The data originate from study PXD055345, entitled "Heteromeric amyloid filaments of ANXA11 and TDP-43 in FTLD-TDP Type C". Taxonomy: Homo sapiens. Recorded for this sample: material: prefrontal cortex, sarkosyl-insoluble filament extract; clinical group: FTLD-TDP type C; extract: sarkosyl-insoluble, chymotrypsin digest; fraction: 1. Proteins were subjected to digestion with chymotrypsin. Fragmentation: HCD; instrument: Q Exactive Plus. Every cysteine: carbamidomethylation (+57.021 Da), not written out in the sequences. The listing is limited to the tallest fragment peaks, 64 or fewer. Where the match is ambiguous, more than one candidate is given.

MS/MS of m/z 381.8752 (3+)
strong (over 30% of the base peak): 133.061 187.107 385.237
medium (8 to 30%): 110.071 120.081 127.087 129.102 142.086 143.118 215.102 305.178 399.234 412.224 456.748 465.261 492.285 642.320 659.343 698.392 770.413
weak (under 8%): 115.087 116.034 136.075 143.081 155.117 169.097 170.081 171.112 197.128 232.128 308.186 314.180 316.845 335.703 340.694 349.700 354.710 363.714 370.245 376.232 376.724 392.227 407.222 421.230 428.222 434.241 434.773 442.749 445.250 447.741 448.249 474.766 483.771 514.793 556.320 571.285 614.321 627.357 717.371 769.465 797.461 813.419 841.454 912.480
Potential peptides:
#1 DVERAAKAAVN [0.99]
Mods: none
Monoisotopic mass: 1142.6044 Da
Mass error: -0.5 ppm
Cleavages seen: 8 of 10
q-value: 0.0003
Protein: WD repeat-containing protein 13 (WDR13, Q9H1Z4)
Organism: Homo sapiens
Residues the ladder does not order: E3-A5
Fragment matches: 115.087 AA-28 internal, 116.034 y1-17, 133.061 y1, 143.081 AA internal, 143.118 AV-28 internal, 171.112 AV internal, 187.107 a2, 215.102 b2, 232.128 y2, 314.180 y7-17^2, 370.245 KAAV internal, 392.227 y8-17^2, 412.224 b8-18^2, 421.230 b8^2, 428.222 ERAA internal, 447.741 b9-18^2, 456.748 b9^2, 465.261 y9^2, 514.793 y10^2, 571.285 b5, 614.321 a6, 642.320 b6, 770.413 b7, 841.454 b8, 912.480 b9